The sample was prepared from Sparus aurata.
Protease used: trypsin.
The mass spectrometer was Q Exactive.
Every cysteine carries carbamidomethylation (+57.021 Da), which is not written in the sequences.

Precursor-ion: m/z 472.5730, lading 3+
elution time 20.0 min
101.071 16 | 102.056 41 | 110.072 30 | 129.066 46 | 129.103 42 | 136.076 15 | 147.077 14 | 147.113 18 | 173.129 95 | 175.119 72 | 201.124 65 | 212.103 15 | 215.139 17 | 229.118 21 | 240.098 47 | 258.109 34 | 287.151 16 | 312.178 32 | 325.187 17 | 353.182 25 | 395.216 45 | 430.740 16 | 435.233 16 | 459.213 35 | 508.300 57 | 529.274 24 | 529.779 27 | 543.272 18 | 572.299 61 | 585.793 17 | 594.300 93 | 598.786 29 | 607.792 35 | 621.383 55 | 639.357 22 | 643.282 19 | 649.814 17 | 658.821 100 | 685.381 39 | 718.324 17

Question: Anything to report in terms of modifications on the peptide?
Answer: Modifications to report: none.

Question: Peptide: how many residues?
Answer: It has 11 residues.

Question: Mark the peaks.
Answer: 102.056 -> imm(E), 110.072 -> imm(H), 136.076 -> imm(Y), 175.119 -> y1, 201.124 -> a2, 229.118 -> b2, 529.779 -> y8++, 594.300 -> y9++, 649.814 -> y10-H2O++, 658.821 -> y10++, 718.324 -> y5

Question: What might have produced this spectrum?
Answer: VEEAIRHENYR (0.99)

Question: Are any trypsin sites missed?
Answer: 1 missed, following R6.

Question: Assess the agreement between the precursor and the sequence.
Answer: Against the calculated m/z of 472.5724, the error is +1.3 ppm.

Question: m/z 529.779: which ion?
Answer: For m/z 529.779, the assignment is y8++: the last 8 residues (AIRHENYR), charge 2+.

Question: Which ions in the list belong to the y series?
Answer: y1, y5, y8, y9 and y10.